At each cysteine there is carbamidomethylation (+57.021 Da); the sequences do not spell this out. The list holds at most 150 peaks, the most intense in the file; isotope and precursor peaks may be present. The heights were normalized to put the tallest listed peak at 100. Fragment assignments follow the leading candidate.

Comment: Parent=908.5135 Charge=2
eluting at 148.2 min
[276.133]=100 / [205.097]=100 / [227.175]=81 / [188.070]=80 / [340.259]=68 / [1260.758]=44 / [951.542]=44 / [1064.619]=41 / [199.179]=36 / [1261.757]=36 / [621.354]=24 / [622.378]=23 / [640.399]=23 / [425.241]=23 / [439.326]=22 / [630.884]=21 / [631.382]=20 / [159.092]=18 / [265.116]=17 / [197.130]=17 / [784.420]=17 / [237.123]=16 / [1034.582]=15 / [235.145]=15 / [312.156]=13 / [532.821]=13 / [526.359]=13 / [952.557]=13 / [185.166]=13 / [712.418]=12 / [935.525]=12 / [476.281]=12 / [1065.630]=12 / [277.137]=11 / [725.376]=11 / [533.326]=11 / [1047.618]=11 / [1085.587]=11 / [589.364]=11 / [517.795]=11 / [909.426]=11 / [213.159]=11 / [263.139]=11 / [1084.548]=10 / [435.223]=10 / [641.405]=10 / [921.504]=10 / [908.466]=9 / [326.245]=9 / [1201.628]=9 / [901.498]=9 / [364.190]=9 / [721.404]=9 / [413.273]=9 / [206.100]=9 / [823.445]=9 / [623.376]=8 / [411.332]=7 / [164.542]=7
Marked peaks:
205.097,y1 +W
276.133,y2 +A
227.175,b2 +LL
340.259,b3 +I
439.326,b4 +V
526.359,b5 +S
640.399,b6 +N
951.542,b9 +PVD
1064.619,b10 +I
1047.618,b10-NH3
1260.758,b12-H2O
199.179,a2
411.332,a4
185.166,int. IV-CO
197.130,int. PV
213.159,int. IV
235.145,int. YV-CO
237.123,int. TY-CO
263.139,int. YV
265.116,int. TY
312.156,int. PVD
326.245,int. LIV
413.273,int. LIVS
425.241,int. PVDI
435.223,int. TYVA
159.092,imm. W
206.100,y1 isotope
277.137,y2 isotope
641.405,b6 isotope
1065.630,b10 isotope
1261.757,b12-H2O isotope
Peptide call: LLIVSNPVDILTYVAW
Confidence: 0.75
Next best: ILIVSNPVDILTYVAW, 0.25
The sequence fits with Ile and with Leu.
Precursor neutral mass: 1815.012 Da

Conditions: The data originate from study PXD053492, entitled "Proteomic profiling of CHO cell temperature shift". Organism of origin: Cricetulus griseus. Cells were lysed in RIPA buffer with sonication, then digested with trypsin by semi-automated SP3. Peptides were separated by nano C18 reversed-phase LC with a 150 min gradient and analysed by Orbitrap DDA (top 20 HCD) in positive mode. Sample details: strain: CHO-K1 (monoclonal antibody producing); material: cells; medium: SFM-II; treatment: 37 °C (no shift). Proteins were cut into peptides with trypsin. These are HCD spectra acquired on Orbitrap Eclipse.